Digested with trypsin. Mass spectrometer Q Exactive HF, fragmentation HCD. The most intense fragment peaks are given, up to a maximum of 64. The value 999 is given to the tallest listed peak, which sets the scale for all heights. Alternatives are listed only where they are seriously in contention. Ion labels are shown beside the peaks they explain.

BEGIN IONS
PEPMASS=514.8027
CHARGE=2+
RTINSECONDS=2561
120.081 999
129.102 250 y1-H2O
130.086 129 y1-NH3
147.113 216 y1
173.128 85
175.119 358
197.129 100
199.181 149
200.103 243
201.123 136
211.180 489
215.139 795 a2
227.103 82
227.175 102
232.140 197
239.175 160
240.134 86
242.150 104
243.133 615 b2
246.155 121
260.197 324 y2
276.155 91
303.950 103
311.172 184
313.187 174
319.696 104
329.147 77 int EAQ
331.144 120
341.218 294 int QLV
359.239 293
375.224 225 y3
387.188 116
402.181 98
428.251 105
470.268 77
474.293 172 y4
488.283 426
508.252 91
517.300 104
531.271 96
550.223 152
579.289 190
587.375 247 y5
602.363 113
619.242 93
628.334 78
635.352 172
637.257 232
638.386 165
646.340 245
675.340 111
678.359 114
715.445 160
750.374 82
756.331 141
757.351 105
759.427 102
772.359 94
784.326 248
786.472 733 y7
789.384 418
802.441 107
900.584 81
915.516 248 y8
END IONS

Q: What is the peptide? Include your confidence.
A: LEAQLVDLK [confident]
Likely interfering peptide: GAALITAVGVR/2 at m/z 514.32, with y1 175.119, b3 200.103, b4 313.187, y6 602.363, y7 715.445